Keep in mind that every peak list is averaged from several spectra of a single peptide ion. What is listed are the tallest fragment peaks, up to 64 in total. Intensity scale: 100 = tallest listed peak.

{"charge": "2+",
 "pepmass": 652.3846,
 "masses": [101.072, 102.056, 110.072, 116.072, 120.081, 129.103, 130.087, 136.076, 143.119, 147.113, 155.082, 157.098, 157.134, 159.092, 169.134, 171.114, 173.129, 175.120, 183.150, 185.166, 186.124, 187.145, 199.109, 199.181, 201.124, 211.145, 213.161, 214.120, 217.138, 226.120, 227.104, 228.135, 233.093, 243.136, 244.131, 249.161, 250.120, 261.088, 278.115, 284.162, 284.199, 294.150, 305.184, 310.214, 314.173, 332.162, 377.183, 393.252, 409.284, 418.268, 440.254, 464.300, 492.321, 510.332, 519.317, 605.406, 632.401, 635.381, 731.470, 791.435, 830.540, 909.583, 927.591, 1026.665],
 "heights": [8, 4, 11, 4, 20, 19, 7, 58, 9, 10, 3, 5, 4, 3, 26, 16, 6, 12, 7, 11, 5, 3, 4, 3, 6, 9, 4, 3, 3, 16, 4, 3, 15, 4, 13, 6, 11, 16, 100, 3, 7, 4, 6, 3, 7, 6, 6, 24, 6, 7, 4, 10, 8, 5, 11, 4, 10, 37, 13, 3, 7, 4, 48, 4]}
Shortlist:
  YNVPVVLTLGTK: 0.99
Elemental formula: C61H102N14O17; Calculated mass: 1302.7547 Da; Backbone bonds with an ion: 9 of 11; Protein: Guanosine-inosine kinase (gsk, P0AEW6); Position in protein: 219-230; Residues whose order the peaks leave open: Y1-N2, G10-T11
Assignments: y1-H2O at 129.103, y1-NH3 at 130.087, immonium Y at 136.076, internal LG-CO at 143.119, y1 at 147.113, internal LG at 171.114, internal VL-CO at 185.166, internal NV-CO at 186.124, internal VL at 213.161, internal NV at 214.120, a2 at 250.120, b2-NH3 at 261.088, b2 at 278.115, y3 at 305.184, b3 at 377.183, internal PVVL at 409.284, y4 at 418.268, y9 2+ at 464.300, internal PVVLT at 510.332, y5 at 519.317, y6 at 632.401, y7 at 731.470, y8 at 830.540, y9-H2O at 909.583, y9 at 927.591, y10 at 1026.665

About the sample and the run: Sampled organism(s): Escherichia coli. Acquired with HCD fragmentation.